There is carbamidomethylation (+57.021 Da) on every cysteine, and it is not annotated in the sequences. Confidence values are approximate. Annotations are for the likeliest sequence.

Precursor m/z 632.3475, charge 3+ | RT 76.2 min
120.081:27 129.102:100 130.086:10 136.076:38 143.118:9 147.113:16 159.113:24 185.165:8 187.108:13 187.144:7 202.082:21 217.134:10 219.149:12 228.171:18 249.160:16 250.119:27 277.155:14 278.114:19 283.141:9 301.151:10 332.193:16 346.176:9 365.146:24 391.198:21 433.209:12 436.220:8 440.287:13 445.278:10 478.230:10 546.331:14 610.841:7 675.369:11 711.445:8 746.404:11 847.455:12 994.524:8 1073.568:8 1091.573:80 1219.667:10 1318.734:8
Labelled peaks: 147.113 -> y1 +K, 332.193 -> y3 +GQ, 445.278 -> y4 +L, 546.331 -> y5 +T, 675.369 -> y6 +E, 746.404 -> y7 +A, 847.455 -> y8 +T, 994.524 -> y9 +F, 1091.573 -> y10 +P, 1219.667 -> y11 +K, 1318.734 -> y12 +V, 187.108 -> b2 +VS, 301.151 -> b3 +N, 610.841 -> b11++, 129.102 -> y1-H2O, 130.086 -> y1-NH3, 1073.568 -> y10-H2O, 283.141 -> b3-H2O, 159.113 -> a2, 202.082 -> internal SN, 228.171 -> internal VK, 249.160 -> internal YI-CO, 250.119 -> internal NY-CO, 277.155 -> internal YI, 278.114 -> internal NY, 346.176 -> internal PFT, 365.146 -> internal SNY, 391.198 -> internal NYI, 478.230 -> internal SNYI, 120.081 -> imm(F), 136.076 -> imm(Y)
Peptide: VSNYIVKPFTAETLGQK
Reliability: very strong
Calculated mass: 1894.0200 Da; Error: +0.3 ppm; Cleavages seen: 13 of 16; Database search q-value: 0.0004; Observed mass: 1894.021 Da

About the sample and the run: The digest was prepared with trypsin. Fragmentation was carried out by HCD, with Q Exactive as the instrument.